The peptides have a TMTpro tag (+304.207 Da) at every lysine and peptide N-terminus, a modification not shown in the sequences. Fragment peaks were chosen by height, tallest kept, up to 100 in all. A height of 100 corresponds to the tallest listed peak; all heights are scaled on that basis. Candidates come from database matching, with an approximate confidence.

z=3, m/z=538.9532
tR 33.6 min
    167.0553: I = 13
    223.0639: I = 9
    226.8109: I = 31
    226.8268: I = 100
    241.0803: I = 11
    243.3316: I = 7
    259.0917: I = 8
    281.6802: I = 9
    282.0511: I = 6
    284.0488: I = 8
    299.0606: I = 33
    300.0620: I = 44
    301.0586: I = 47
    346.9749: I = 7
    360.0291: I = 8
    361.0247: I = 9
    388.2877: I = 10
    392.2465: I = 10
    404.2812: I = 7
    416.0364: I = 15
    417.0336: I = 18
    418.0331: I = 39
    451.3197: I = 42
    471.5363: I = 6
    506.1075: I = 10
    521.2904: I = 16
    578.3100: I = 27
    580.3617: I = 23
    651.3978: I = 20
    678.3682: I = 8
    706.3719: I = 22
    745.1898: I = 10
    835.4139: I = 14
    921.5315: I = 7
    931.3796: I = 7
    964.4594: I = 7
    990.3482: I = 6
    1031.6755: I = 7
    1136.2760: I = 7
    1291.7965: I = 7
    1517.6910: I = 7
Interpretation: SQ[+0.9840]GQEEAEK [99%]
Formula: C55[13C]14H113N13[15N]4O26; Calculated monoisotopic mass: 1613.8394 Da; Intensity explained: 27%; Bond coverage: 8 of 8; Precursor neutral mass: 1613.838 Da; Residues the ladder does not order: none
Explained peaks: 451.3197 y1 | 580.3617 y2 | 651.3978 y3 | 392.2465 b1 | 521.2904 b2 | 578.3100 b3 | 706.3719 b4 | 835.4139 b5 | 964.4594 b6 | 281.6802 y2-H2O++

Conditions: The proteins had been digested by trypsin. MS/MS acquired on Orbitrap Fusion Lumos.